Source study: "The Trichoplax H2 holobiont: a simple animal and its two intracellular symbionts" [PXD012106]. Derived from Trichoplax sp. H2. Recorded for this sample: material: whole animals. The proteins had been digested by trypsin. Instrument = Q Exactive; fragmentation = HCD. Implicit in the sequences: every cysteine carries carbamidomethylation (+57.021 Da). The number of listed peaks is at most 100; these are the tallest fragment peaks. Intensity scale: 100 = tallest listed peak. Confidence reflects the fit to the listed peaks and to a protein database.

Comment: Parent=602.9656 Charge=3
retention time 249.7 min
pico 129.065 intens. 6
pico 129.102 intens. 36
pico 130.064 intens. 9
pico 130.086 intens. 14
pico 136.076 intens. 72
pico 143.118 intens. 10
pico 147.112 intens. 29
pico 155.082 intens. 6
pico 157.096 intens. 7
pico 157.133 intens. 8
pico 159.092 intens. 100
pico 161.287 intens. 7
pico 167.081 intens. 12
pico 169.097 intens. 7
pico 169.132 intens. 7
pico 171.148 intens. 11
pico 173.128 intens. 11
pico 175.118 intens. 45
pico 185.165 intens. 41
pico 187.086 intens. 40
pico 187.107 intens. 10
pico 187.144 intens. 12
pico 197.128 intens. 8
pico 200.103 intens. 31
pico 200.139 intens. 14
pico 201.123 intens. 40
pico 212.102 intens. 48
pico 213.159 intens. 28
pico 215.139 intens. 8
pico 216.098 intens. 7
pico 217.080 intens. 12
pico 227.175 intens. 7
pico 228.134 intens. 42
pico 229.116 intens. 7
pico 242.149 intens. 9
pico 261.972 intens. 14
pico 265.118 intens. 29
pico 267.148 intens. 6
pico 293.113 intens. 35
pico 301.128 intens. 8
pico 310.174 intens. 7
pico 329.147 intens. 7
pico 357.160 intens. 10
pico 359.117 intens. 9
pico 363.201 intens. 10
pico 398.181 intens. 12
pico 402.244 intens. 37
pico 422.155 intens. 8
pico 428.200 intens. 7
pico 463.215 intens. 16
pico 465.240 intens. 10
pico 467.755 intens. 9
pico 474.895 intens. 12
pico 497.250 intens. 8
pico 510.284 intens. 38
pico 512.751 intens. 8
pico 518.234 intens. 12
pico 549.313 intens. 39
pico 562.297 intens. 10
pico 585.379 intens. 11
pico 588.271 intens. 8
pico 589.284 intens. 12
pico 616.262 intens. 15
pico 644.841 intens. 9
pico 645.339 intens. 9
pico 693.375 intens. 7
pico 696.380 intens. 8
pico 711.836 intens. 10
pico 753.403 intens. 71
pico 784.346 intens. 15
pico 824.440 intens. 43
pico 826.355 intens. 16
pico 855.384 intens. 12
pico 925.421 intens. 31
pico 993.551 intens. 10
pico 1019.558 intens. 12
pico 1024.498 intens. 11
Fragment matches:
136.08: Y immonium
753.40: y7
175.12: y1
824.44: y8
228.13: internal GLG
549.31: y5
402.24: y4
293.11: b2
265.12: a2
616.26: b5
784.35: b7
855.38: b8
562.30: internal PPPAAQ
363.20: internal PPPA
645.34: y13++ M+1
644.84: y13++
696.38: y6
422.16: b3
693.38: y14++
Match: YEEPPPAAQAGFFGLGR, probability 99%
Mods: none | Elemental formula: C84H119N21O24 | Calculated monoisotopic mass: 1805.8737 Da | Precursor error: +0.7 ppm | Share of listed intensity explained: 36% | Backbone bonds with an ion: 12 of 16 | Source protein: UBX domain-containing protein 4 (TRIADDRAFT_53813, B3RQ85) | Order taken from the database: Y1-E2, P6-A7, G14-G16